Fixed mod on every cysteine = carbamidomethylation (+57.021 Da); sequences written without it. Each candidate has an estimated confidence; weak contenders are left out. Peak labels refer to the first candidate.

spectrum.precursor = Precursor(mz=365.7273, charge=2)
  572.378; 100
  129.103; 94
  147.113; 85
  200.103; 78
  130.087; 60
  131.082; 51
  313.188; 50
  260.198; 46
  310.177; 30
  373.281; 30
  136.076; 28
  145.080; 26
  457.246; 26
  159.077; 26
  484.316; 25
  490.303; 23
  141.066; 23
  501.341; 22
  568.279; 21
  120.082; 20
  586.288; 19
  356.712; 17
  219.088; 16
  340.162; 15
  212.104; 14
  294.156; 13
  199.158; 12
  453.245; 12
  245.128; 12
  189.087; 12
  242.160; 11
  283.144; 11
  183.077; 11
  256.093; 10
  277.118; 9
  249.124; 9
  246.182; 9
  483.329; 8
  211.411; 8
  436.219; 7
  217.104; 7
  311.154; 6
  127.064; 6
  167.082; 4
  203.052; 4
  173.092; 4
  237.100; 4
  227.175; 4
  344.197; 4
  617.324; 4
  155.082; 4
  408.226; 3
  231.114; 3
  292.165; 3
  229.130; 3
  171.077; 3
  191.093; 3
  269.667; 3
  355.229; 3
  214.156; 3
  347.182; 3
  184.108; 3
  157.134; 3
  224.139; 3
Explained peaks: 129.103 (y1-18), 130.087 (y1-17), 131.082 (a2), 141.066 (b2-18), 147.113 (y1), 155.082 (internal-TA-18), 159.077 (b2), 173.092 (internal-TA), 200.103 (internal-AQ), 212.104 (b3-18), 227.175 (internal-IL), 260.198 (y2), 313.188 (internal-AQI), 340.162 (b4-18), 373.281 (y3), 453.245 (b5-18), 483.329 (y4-18), 484.316 (y4-17), 501.341 (y4), 572.378 (y5)
Call: GTAQILK (almost certain, 99%)
PTMs: none; Molecular formula: C32H59N9O10; Monoisotopic mass: 729.4385 Da; Mass error: +2.1 ppm; Matched intensity: 63%; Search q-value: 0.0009; Measured neutral mass: 729.440 Da; Order taken from the database: G1-T2

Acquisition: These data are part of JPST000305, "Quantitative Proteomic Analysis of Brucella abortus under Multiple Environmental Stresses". This sample is of Brucella abortus origin. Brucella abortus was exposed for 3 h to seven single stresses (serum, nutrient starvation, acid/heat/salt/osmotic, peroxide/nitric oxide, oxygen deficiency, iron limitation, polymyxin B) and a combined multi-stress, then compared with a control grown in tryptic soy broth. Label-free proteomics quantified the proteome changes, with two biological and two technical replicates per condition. Experimental condition: strain: 104-M; material: cells. Proteolysis: trypsin. Measurements were performed with Q Exactive as the instrument.